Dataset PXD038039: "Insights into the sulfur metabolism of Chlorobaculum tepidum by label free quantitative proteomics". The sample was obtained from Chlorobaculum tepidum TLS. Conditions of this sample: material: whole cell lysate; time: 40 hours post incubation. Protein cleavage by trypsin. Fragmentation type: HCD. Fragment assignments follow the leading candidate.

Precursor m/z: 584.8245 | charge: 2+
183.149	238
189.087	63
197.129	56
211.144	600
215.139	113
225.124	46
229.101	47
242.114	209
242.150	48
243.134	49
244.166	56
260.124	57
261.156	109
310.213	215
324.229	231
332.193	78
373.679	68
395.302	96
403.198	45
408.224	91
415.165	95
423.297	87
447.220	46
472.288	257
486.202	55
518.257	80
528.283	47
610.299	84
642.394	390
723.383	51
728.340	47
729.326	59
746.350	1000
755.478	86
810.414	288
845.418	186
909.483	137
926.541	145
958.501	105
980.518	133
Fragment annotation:
y2+ +NK 261.16
y3+ +A 332.19
y4+ +D 447.22
y5+ +A 518.26
y7+ +PM 746.35
y7++ 373.68
y8+ +V 845.42
y9+ +L 958.50
y10++ +P 528.28
b2+ +LP 211.14
b3+ +L 324.23
b4+ +V 423.30
y7-H2O+ 728.34
y7-NH3+ 729.33
a2+ 183.15
a4+ 395.30
int VP 197.13
int PM 229.10
int PLV 310.21
int PMAD 415.17
int PMADA 486.20
Rank 1: LPLVPMADANK
Confidence: 0.99
PTMs: none; Chemical formula: C52H89N13O15S; Theoretical neutral mass: 1167.6322 Da; Explained intensity: 60%; Backbone bonds with an ion: 8 of 10; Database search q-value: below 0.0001; Species: Chlorobaculum tepidum; Precursor neutral mass: 1167.634 Da; Residues the ladder does not order: P5-M6, N10-K11
Further peaks fit a co-eluting peptide: ELGNIGIPVTR (2+, m/z 584.84): b2+ 243.13, y4+ 472.29, y6+ 642.39, y7+ 755.48, y9+ 926.54